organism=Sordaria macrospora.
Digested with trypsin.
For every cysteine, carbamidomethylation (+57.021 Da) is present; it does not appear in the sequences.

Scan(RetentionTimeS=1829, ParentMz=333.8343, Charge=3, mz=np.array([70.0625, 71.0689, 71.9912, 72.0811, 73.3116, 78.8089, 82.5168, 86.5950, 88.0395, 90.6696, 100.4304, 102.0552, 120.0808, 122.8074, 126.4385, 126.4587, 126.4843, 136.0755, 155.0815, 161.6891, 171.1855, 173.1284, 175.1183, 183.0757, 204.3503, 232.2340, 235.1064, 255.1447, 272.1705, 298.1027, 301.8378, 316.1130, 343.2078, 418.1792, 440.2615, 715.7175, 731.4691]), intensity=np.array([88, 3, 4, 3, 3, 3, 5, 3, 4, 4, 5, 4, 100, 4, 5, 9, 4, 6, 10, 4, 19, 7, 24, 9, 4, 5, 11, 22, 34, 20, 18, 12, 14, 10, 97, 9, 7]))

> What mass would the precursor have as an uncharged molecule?
Result 998.481 Da; calc: (m/z − 1.00728) × 3.

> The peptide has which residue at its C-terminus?
It is arginine (R).

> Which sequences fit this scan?
EADFPPAPR, confident

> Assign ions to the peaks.
m/z 120.08: imm F
m/z 440.26: y4
m/z 272.17: y2
m/z 175.12: y1
m/z 255.14: y2-NH3
m/z 298.10: b3-H2O
m/z 343.21: y3
m/z 316.11: b3
m/z 183.08: b2-H2O
m/z 88.04: imm D
m/z 102.06: a1

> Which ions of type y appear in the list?
y1, y2, y3 and y4.